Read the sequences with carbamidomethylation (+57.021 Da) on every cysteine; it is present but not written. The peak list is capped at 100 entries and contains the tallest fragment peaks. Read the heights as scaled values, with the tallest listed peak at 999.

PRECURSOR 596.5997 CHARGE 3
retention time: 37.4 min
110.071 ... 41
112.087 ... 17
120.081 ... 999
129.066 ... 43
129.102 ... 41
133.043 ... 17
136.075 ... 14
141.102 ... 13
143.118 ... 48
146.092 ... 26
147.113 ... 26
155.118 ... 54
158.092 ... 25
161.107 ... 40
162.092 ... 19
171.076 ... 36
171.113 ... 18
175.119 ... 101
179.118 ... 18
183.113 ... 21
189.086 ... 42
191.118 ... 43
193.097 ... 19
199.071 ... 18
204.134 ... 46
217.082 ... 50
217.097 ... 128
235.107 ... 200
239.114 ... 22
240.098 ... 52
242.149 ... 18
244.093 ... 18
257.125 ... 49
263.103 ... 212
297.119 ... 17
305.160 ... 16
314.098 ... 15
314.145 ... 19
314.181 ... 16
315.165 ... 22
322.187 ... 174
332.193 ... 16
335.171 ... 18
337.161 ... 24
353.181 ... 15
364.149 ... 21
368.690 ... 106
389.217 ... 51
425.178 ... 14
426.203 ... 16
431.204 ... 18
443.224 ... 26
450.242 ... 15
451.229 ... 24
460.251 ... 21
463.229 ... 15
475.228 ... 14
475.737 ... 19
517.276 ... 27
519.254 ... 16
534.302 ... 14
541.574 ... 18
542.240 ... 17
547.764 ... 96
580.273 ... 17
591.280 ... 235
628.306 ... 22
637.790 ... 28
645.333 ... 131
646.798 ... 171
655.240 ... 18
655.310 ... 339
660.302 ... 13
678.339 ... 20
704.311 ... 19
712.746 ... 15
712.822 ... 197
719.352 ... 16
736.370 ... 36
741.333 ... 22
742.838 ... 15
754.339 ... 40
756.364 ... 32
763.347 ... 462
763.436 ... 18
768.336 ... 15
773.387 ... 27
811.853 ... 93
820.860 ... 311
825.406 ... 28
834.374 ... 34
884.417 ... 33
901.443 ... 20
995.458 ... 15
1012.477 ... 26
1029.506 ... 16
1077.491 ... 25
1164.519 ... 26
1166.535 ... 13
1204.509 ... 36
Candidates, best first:
#1 FDTDQSGSVDREEFR 0.99
Mods: none
Elemental formula: C74H110N22O30
Calculated mass: 1786.7758 Da
Error: +0.8 ppm
Matched intensity: 70%
Backbone bonds with an ion: 14 of 14
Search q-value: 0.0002
Fragment annotation: 175.119 [y(1)+ +R], 322.187 [y(2)+ +F], 451.229 [y(3)+ +E], 580.273 [y(4)+ +E], 736.370 [y(5)+ +R], 368.690 [y(5)++], 426.203 [y(6)++ +D], 475.737 [y(7)++ +V], 519.254 [y(8)++ +S], 547.764 [y(9)++ +G], 591.280 [y(10)++ +S], 655.310 [y(11)++ +Q], 712.822 [y(12)++ +D], 763.347 [y(13)++ +T], 820.860 [y(14)++ +D], 263.103 [b(2)+ +FD], 364.149 [b(3)+ +T], 158.092 [y(1)-NH3+], 305.160 [y(2)-NH3+], 719.352 [y(5)-NH3+], 834.374 [y(6)-NH3+], 1077.491 [y(9)-NH3+], 1164.519 [y(10)-NH3+], 646.798 [y(11)-NH3++], 704.311 [y(12)-NH3++], 754.339 [y(13)-H2O++], 811.853 [y(14)-H2O++], 235.107 [a(2)+], 189.086 [internal DT-CO], 199.071 [internal DT-H2O], 217.082 [internal DT], 244.093 [internal DQ], 112.087 [imm. R-NH3], 120.081 [imm. F]

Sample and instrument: Experimental condition: organism: Brassica napus; material: rapeseed protein isolate; extract: alkaline extraction, acid precipitation, soluble at pH 7.2, ultrafiltration 3 kDa. The digest was prepared with trypsin. Fragmentation by HCD; spectra measured on Orbitrap Exploris 480.